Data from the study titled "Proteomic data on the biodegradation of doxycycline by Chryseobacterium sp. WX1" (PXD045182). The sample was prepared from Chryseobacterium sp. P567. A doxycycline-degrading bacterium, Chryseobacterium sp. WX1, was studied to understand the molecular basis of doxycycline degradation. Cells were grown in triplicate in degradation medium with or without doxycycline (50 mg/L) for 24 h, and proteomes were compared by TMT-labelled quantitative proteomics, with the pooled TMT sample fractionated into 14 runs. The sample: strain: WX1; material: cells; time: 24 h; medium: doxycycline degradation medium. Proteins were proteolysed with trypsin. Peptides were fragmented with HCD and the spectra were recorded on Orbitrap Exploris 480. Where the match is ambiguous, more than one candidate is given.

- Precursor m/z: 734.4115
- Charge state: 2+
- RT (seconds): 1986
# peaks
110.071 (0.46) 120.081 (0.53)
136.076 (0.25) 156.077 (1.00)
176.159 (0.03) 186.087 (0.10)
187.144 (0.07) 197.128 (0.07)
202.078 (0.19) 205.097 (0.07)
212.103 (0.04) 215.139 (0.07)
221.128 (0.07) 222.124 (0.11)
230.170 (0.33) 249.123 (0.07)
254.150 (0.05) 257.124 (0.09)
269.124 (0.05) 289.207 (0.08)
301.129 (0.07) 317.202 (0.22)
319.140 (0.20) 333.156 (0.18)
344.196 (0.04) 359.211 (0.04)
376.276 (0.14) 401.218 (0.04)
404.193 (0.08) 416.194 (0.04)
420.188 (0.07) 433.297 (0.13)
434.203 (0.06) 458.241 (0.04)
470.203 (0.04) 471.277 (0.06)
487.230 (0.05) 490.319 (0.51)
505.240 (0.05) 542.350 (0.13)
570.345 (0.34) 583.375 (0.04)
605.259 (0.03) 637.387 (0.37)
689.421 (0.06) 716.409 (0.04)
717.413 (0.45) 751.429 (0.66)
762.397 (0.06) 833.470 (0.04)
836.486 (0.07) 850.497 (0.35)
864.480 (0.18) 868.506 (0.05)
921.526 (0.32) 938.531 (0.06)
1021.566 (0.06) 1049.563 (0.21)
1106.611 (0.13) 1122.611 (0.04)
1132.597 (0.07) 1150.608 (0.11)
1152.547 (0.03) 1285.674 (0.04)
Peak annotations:
120.081	immonium F
187.144	a2
197.128	b2-H2O
215.139	b2
230.170	intact tag
257.124	int GQA
319.140	int NFG
333.156	int FGQ
344.196	b3-H2O
376.276	y1
401.218	b4-H2O
404.193	int FGQA
433.297	y2
434.203	int TFGQ
490.319	y3
637.387	y4
751.429	y5
833.470	y6-NH3
850.497	y6
921.526	y7
1106.611	y9
Proposed sequence: ITFGQAVNFGGK[+229.1629] (firm, 99%)
Formula: C65[13C]4H107N16[15N]O18
Bonds covered: 9 of 11
Precursor neutral mass: 1466.808 Da
Stretches of unproven order: I1-T2, G4-Q5